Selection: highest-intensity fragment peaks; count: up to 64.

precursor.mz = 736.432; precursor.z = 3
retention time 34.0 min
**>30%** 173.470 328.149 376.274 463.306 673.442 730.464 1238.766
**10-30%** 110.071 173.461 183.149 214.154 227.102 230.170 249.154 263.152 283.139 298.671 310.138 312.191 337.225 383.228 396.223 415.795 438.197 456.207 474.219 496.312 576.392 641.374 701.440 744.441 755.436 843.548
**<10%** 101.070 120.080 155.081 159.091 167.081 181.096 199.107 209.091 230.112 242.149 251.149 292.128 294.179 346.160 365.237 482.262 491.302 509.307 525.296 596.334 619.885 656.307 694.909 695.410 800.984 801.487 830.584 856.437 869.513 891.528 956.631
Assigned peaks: 730.464 [y(5)]; 673.442 [y(4)]; 463.306 [y(2)]; 1238.766 [y(10)]; 376.274 [y(1)]; 328.149 [b(3)-H2O]; 383.228 [int PTLA]; 843.548 [y(6)]; 283.139 [int PGQ]; 227.102 [b(2)-H2O]; 230.170 [intact tag]; 396.223 [int LPGQ]; 496.312 [int PTLAL]; 214.154 [int QL-CO]; 337.225 [y(4)++]; 576.392 [y(3)]; 312.191 [int PTL]; 456.207 [b(4)-H2O]; 474.219 [b(4)]; 509.307 [int PGQLL]; 294.179 [int PTL-H2O]; 230.112 [int TQ]; 346.160 [b(3)]; 155.081 [int PG]; 619.885 [y(10)++]; 956.631 [y(7)]; 181.096 [int PT-H2O]; 856.437 [b(8)]; 101.070 [Imm-Q]; 199.107 [int PT]; 242.149 [int QL]
Sequences that fit:
1) [+42.0106]-TTTQPTLALPGQLLGPISK[+229.1629] | 99%
PTMs: acetylation on the N-terminus and a TMT 6/10/11-plex tag on K19; Theoretical neutral mass: 2206.2776 Da; Intensity explained: 63%; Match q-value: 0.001; Protein match: Putative exosome 3'->5 protein (CTHT_0062250, G0SE33); Location: 2-20; Protein's organism: Chaetomium thermophilum; Stretches of unproven order: T1-T3, P5-A8, P10-Q12

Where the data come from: Sampled organism(s): Thermochaetoides thermophila. Conditions of this sample: strain: CGMCC 3.17990; material: mycelium; medium: CCM medium; time: 3 days growth; temperature: 30, 50 and 55 °C mixed in one TMT set; fraction: 4. Proteins were digested with trypsin. Instrument = Q Exactive Plus; fragmentation = HCD.